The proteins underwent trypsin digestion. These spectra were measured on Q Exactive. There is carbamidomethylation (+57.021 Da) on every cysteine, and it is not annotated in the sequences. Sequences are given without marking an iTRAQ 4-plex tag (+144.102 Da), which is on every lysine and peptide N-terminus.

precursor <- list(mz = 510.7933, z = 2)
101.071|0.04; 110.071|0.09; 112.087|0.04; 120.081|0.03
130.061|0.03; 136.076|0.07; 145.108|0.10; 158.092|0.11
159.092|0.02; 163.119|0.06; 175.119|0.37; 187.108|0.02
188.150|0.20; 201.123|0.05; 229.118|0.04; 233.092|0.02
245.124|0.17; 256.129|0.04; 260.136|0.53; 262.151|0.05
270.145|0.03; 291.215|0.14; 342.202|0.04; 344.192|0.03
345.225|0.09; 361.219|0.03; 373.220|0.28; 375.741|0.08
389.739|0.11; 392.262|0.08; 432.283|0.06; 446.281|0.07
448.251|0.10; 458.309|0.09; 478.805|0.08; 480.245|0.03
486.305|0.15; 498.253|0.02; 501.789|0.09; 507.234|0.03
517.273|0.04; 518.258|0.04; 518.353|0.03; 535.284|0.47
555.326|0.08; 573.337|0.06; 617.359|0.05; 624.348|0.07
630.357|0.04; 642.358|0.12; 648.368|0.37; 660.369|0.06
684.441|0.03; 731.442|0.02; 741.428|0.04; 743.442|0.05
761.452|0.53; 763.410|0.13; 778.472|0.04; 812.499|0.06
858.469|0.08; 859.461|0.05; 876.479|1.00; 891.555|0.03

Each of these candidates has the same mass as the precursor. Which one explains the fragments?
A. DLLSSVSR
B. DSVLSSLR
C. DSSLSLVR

The answer is A, DLLSSVSR. Count of matched b and y ions: 12 for A, 3 for B and 3 for C.

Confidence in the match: 0.99
Labelled peaks: Imm-R-17 112.087 | cleaved tag 145.108 | y1-17 158.092 | y1 175.119 | SV internal 187.108 | LS internal 201.123 | y2-17 245.124 | b1 260.136 | y2 262.151 | y3-17 344.192 | a2 345.225 | y3 361.219 | b2 373.220 | y4 448.251 | a3 458.309 | b3 486.305 | precursor-18(2+) 501.789 | y5-18 517.273 | y5-17 518.258 | y5 535.284 | b4-18 555.326 | b4 573.337 | y6-18 630.357 | b5-18 642.358 | y6 648.368 | b5 660.369 | b6-18 741.428 | y7-18 743.442 | y7 761.452